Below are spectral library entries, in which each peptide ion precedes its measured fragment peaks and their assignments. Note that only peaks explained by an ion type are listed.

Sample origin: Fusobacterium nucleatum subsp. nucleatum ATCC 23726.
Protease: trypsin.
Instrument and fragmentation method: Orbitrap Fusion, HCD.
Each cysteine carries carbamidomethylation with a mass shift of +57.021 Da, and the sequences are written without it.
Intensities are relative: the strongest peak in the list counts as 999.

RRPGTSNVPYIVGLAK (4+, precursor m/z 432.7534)
peak(868.480, 31) b8
peak(860.528, 26) y8
peak(851.450, 35) b8-NH3
peak(769.408, 65) b7
peak(763.473, 54) y7
peak(752.381, 66) b7-NH3
peak(638.337, 23) b6-NH3
peak(600.409, 97) y6
peak(564.800, 153) b10++
peak(487.325, 220) y5
peak(483.269, 150) b9++
peak(434.742, 362) b8++
peak(412.231, 22) int. RPGT
peak(388.256, 246) y4
peak(385.207, 999) b7++
peak(376.695, 51) b7-NH3++
peak(374.208, 22) int. PYI
peak(341.219, 32) int. VGLA
peak(331.234, 37) y3
peak(328.186, 75) b6++
peak(319.181, 30) b6-H2O++
peak(313.224, 24) y3-H2O
peak(296.183, 22) b2-NH3
peak(277.155, 26) int. YI
peak(270.181, 133) int. IVG
peak(261.124, 98) int. PY
peak(249.160, 36) int. YI-CO
peak(244.166, 60) y5++
peak(242.150, 27) int. GLA
peak(233.129, 114) int. PY-CO
peak(218.150, 178) y2
peak(202.082, 23) int. SN
peak(200.139, 53) y2-H2O
peak(171.113, 45) int. GL
peak(147.113, 168) y1
peak(143.118, 40) int. GL-CO
Conf.: 0.99

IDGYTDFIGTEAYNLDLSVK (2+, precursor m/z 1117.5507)
peak(1422.742, 284) y13
peak(1309.663, 999) y12
peak(1291.658, 143) y12-H2O
peak(1252.637, 169) y11
peak(1151.598, 142) y10
peak(951.520, 201) y8
peak(794.338, 148) b7-H2O
peak(788.454, 202) y7
peak(674.409, 156) y6
peak(561.325, 393) y5
peak(532.241, 165) b5-H2O
peak(446.298, 444) y4
peak(364.150, 252) int. TDF
peak(336.120, 297) int. DGY
peak(333.214, 262) y3
peak(286.140, 375) b3
peak(229.118, 443) b2
peak(201.123, 232) a2
Conf.: 0.99

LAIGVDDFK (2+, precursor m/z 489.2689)
peak(864.447, 200) y8
peak(793.410, 373) y7
peak(680.326, 990) y6
peak(623.304, 144) y5
peak(524.236, 341) y4
peak(506.225, 187) y4-H2O
peak(409.209, 268) y3
peak(387.152, 263) int. GVDD
peak(385.209, 55) int. IGVD
peak(378.130, 60) int. DDF
peak(330.130, 101) int. VDD
peak(294.182, 878) y2
peak(276.171, 102) y2-H2O
peak(272.125, 112) int. GVD
peak(263.103, 72) int. DF
peak(242.150, 78) int. AIG
peak(235.108, 318) int. DF-CO
peak(185.129, 644) b2
peak(171.113, 221) int. IG
peak(157.134, 999) a2
peak(157.097, 178) int. GV
peak(147.113, 515) y1
peak(143.118, 133) int. IG-CO
peak(130.086, 222) y1-NH3
peak(129.102, 585) y1-H2O
peak(120.081, 507) imm F
Conf.: 0.99

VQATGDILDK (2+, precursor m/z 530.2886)
peak(943.475, 149) y9-NH3
peak(832.444, 635) y8
peak(761.406, 229) y7
peak(660.358, 211) y6
peak(603.336, 74) y5
peak(488.309, 255) y4
peak(471.749, 161) y9-H2O++
peak(440.216, 73) b5-NH3
peak(387.189, 109) int. TGDI
peak(375.225, 334) y3
peak(345.141, 228) int. ATGD
peak(299.172, 101) b3
peak(286.141, 96) int. GDI
peak(274.104, 193) int. TGD
peak(262.140, 355) y2
peak(228.135, 491) b2
peak(211.108, 332) b2-NH3
peak(200.140, 93) a2
peak(147.113, 372) y1
peak(130.086, 189) y1-NH3
peak(129.102, 999) y1-H2O
Conf.: 0.99

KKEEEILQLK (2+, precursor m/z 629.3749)
peak(1129.649, 306) y9
peak(1111.637, 88) b9
peak(1001.554, 606) y8
peak(998.554, 235) b8
peak(983.544, 170) y8-H2O
peak(981.531, 78) b8-NH3
peak(980.544, 52) b8-H2O
peak(872.510, 234) y7
peak(870.492, 237) b7
peak(757.411, 263) b6
peak(743.469, 127) y6
peak(739.401, 49) b6-H2O
peak(729.416, 64) a6
peak(644.327, 106) b5
peak(620.864, 126) p-NH3++
peak(614.425, 148) y5
peak(565.329, 221) y9++
peak(556.816, 54) y9-NH3++
peak(501.341, 271) y4
peak(501.221, 143) int. EEEI
peak(499.781, 52) b8++
peak(484.278, 50) int. EILQ
peak(388.257, 184) y3
peak(388.136, 169) int. EEE
peak(386.241, 56) b3
peak(372.177, 79) int. EEI
peak(371.230, 290) y3-NH3
peak(370.246, 142) y3-H2O
peak(370.125, 68) int. EEE-H2O
peak(368.230, 82) b3-H2O
peak(355.235, 93) int. ILQ
peak(354.167, 46) int. EEI-H2O
peak(260.197, 424) y2
peak(259.093, 74) int. EE
peak(258.145, 66) int. KE
peak(257.198, 168) b2
peak(243.134, 61) int. EI
peak(242.187, 72) y2-H2O
peak(242.150, 162) int. LQ
peak(241.082, 54) int. EE-H2O
peak(240.171, 74) b2-NH3
peak(240.135, 72) int. KE-H2O
peak(147.113, 424) y1
peak(130.086, 233) y1-NH3
peak(129.102, 999) y1-H2O
Conf.: 0.99